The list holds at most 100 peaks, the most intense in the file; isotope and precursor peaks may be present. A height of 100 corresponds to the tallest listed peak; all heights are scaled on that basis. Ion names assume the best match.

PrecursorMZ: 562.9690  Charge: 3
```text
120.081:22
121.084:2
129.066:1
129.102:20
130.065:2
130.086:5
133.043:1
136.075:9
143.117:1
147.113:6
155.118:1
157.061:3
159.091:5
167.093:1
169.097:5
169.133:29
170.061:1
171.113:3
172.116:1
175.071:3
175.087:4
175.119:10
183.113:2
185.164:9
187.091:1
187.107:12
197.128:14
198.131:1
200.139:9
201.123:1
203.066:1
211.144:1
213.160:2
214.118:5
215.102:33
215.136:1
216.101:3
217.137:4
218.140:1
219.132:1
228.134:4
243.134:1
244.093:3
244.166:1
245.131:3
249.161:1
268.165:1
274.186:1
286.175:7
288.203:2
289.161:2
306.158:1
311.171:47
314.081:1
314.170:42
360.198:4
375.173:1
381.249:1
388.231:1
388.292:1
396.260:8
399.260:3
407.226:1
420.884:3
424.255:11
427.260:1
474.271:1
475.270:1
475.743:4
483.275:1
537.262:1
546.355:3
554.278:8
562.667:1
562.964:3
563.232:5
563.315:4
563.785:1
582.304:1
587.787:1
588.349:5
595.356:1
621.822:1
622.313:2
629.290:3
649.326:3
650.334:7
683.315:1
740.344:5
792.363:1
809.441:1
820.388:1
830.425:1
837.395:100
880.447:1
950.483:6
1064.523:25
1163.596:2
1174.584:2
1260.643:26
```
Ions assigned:
169.133  internal PV-CO
175.119  y1
185.164  internal VI-CO
187.107  a2
197.128  internal PV
198.131  internal PV 13C
200.139  internal NL-CO
211.144  internal IP
213.160  internal VI
214.118  internal VN
215.102  b2
228.134  internal NL
268.165  internal LPG
286.175  a3
311.171  internal PVN
314.170  b3
360.198  y3
424.255  internal IPVN
475.743  y8^2
554.278  y4
582.304  y10^2
621.822  y11-H2O^2
622.313  y11-NH3^2
683.315  y5
740.344  y6
837.395  y7
950.483  y8
1064.523  y9
1163.596  y10
1260.643  y11
Matches:
* VDVIPVNLPGEH[Carbamidomethyl]GQR [moderate]

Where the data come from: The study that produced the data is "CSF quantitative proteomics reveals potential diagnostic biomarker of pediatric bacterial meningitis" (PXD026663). The sample originates from Homo sapiens. Sample conditions: material: cerebrospinal fluid. Enzymatic digestion was performed using trypsin. The measurements were made on Q Exactive. Note that fragments of known charge are reported as if singly charged.